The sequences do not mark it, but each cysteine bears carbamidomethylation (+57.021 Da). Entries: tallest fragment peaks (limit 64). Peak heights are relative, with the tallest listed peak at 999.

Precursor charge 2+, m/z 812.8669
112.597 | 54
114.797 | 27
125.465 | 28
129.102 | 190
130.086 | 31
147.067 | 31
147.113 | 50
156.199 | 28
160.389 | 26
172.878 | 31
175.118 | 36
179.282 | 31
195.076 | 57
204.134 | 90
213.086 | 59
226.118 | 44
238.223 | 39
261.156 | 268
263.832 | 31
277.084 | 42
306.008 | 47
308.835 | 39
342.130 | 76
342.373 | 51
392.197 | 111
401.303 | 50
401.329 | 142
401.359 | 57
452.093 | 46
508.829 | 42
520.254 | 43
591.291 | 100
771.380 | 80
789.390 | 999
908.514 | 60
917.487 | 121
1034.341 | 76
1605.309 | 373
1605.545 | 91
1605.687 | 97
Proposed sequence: ETEM[Oxidation]SNKPTAGAMGGK, probability 99%
Elemental formula: C64H109N19O26S2
Calculated monoisotopic mass: 1623.7233 Da
Matched intensity: 58%
Species: Schistosoma mansoni
Observed mass: 1623.719 Da
Residues the ladder does not order: E1-N6, P8-T9, G11-A12
Assignments:
- y1, 147.113
- y2, 204.134
- y3, 261.156
- y4, 392.197
- y6, 520.254
- y7, 591.291
- y9, 789.390
- y10, 917.487
- y1-H2O, 129.102
- y1-NH3, 130.086
- y9-H2O, 771.380
- b2-H2O, 213.086
- b3-H2O, 342.130
- internal EM[Oxidation], 277.084

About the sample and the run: Source organism: Schistosoma mansoni. Sample conditions: material: esophageal fragment of adult worm; time: adult, 45 days after mouse infection. The sample was digested using trypsin. The mass spectrometer was Q Exactive HF.